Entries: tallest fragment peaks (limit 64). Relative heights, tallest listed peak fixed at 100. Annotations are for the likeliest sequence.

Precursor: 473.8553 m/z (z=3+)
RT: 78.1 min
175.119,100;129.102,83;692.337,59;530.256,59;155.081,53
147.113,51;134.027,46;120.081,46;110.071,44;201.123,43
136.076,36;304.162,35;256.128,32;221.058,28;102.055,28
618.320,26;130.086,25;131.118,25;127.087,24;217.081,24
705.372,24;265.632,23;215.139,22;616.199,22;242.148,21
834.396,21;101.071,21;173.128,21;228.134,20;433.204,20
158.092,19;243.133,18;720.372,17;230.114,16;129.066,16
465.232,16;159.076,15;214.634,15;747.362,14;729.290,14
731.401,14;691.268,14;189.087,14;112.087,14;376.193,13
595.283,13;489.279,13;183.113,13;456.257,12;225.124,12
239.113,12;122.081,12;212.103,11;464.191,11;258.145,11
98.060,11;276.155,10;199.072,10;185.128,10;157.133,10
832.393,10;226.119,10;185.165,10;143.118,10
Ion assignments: 175.119 is y1 | 304.162 is y2 | 433.204 is y3 | 530.256 is y4 | 265.632 is y4++ | 691.268 is y5 | 616.199 is b5 | 729.290 is b6 | 158.092 is y1-NH3 | 221.058 is a2 | 102.055 is Imm-E | 110.071 is Imm-H | 112.087 is Imm-R-NH3
Peptide: SC[Carboxymethyl]THELC[Carboxymethyl]PEER
Reliability: 99%
Mods: carboxymethylation on C2 and carboxymethylation on C7
Calculated monoisotopic mass: 1418.5442 Da
Precursor error: -0.1 ppm
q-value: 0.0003
Neutral mass: 1418.544 Da
Termini: one end was not made by the enzyme
Order not fixed by the main ion series: S1-E5

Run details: Species listed for the study: Callithrix jacchus and Mus musculus. Sample conditions: health: normal; time: adult; extract: postsynaptic density fraction. Proteins were cut into peptides with trypsin. Mass spectrometer Q Exactive HF-X, fragmentation HCD.